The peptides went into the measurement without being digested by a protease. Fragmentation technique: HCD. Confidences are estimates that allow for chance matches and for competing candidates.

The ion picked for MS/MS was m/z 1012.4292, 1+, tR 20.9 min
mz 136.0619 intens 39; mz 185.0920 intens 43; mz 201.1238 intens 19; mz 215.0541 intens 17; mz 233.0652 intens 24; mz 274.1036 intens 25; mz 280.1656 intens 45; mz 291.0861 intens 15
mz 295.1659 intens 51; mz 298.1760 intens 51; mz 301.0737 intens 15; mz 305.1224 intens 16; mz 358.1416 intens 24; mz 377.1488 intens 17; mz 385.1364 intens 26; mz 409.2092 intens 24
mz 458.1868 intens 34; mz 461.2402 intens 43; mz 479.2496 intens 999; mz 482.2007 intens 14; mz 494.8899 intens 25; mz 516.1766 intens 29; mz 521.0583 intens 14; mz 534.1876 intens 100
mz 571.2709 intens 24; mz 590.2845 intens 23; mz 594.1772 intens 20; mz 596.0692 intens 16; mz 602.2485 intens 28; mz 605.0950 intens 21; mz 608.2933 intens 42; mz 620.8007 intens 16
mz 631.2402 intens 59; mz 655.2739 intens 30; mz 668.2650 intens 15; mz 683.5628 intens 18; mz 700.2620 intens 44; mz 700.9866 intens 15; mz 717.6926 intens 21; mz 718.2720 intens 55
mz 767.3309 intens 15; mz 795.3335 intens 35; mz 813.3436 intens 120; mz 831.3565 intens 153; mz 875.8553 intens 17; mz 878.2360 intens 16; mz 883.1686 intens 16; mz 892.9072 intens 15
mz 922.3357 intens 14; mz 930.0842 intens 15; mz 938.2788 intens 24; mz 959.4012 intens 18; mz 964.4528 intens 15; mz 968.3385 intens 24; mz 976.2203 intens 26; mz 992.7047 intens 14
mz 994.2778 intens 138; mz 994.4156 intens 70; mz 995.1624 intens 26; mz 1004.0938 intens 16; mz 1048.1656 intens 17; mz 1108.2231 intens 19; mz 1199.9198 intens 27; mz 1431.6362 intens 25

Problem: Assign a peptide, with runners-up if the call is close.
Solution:
- GTDMEPSLY: 99%

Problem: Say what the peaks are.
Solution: 295.17 [y_2+]; 479.25 [y_4+]; 608.29 [y_5+]; 274.10 [b_3+]; 534.19 [b_5+]; 631.24 [b_6+]; 718.27 [b_7+]; 831.36 [b_8+]; 461.24 [y_4-H2O+]; 590.28 [y_5-H2O+]; 516.18 [b_5-H2O+]; 700.26 [b_7-H2O+]; 813.34 [b_8-H2O+]; 994.42 [p-H2O+]; 185.09 [internal PS]; 201.12 [internal SL]; 280.17 [internal PSL-H2O]; 298.18 [internal PSL]; 358.14 [internal MEP]

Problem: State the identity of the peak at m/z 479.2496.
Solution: m/z 479.2496 is y_4+: the last 4 residues (PSLY), charge 1+.

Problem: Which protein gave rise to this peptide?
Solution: DNA polymerase alpha catalytic subunit (POLA1, P09884), residues 1300 to 1308.